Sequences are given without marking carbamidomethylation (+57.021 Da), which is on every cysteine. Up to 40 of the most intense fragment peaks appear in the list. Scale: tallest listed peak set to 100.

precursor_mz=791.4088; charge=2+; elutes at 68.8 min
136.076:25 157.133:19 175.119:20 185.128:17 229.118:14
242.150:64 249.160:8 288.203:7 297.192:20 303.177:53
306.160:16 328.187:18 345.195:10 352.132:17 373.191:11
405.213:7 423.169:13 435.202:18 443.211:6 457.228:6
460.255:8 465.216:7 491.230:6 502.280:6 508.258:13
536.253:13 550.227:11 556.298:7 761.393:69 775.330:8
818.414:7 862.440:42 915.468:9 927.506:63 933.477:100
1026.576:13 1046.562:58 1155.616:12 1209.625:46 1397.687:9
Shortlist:
* ALGMYIATPVFDGAR (0.99)
Mods: none
Formula: C72H112N18O20S
Precursor neutral mass: 1580.803 Da
Stretches of unproven order: A1-L2, P9-D12, G13-A14
Peak annotations: y1+ (175.12) | y3+ (303.18) | y7+ (761.39) | y8+ (862.44) | y9+ (933.48) | y10+ (1046.56) | y11+ (1209.63) | y13+ (1397.69) | b2+ (185.13) | b3+ (242.15) | b4+ (373.19) | b5+ (536.25) | y9-H2O+ (915.47) | a2+ (157.13) | a4+ (345.20) | a5+ (508.26) | internal GMY (352.13) | internal LGMY (465.22) | imm. Y (136.08)
Another precursor seems to contribute: LDVVEVPTNLPMVR (2+, m/z 791.44): b2+ (229.12) | b3+ (328.19) | y4+ (502.28) | b5+ (556.30) | y8+ (927.51) | y9+ (1026.58) | y10+ (1155.62)

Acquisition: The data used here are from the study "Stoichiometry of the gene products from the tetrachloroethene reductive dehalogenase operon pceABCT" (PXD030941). Species sampled: Dehalobacter restrictus. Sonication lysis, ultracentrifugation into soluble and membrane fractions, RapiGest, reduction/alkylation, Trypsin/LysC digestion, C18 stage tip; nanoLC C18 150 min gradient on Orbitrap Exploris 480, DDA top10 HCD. Proteins were proteolysed with trypsin. Fragment spectra were generated by HCD and measured on Orbitrap Exploris 480.